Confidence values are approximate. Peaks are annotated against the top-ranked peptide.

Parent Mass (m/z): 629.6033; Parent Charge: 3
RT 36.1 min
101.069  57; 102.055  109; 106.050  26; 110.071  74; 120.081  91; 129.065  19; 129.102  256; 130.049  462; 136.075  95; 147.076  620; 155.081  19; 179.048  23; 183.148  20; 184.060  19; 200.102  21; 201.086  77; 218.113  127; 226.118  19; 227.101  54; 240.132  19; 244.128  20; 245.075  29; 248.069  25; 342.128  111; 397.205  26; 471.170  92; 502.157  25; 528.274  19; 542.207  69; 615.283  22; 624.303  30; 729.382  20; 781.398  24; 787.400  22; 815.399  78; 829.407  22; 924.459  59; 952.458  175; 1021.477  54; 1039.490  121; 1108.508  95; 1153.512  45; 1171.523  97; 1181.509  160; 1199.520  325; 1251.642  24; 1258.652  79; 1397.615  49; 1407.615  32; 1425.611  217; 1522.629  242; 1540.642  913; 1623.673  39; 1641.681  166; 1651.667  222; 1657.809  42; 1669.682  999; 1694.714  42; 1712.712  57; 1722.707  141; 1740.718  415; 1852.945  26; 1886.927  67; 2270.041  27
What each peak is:
ion	m/z
y1	147.08
y2	218.11
b4	528.27
b6	815.40
b7	952.46
b8	1039.49
b9	1199.52
b11	1425.61
b12	1540.64
b13	1669.68
b14	1740.72
y1-H2O	129.07
y1-NH3	130.05
y2-H2O	200.10
y2-NH3	201.09
b8-H2O	1021.48
b9-H2O	1181.51
b11-H2O	1407.62
b12-H2O	1522.63
b13-H2O	1651.67
b14-H2O	1722.71
a1	102.06
a6	787.40
a7	924.46
a9	1171.52
a11	1397.62
a13	1641.68
internal-PE	227.10
internal-ED	245.08
internal-SC(+57.02)	248.07
internal-PED	342.13
internal-PEDE	471.17
internal-C(+57.02)PED	502.16
internal-PEDEA	542.21
Q immonium	101.07
H immonium	110.07
Putative peptide: EERLTWHSC(+57.02)PEDEAQ
Chance of being right: 0.99
PTMs: carbamidomethylation on C9
Theoretical neutral mass: 1885.7901 Da
Precursor error: -1.1 ppm
Intensity explained: 83%
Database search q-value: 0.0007
Precursor neutral mass: 1885.788 Da

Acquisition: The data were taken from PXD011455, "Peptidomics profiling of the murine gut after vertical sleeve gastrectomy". Source organism: Mus musculus. Sample conditions: extract: 80% acetonitrile supernatant, HLB solid phase extraction, reduced and alkylated peptides. The samples were not digested with a protease. The mass spectrometer used for acquisition was Q Exactive.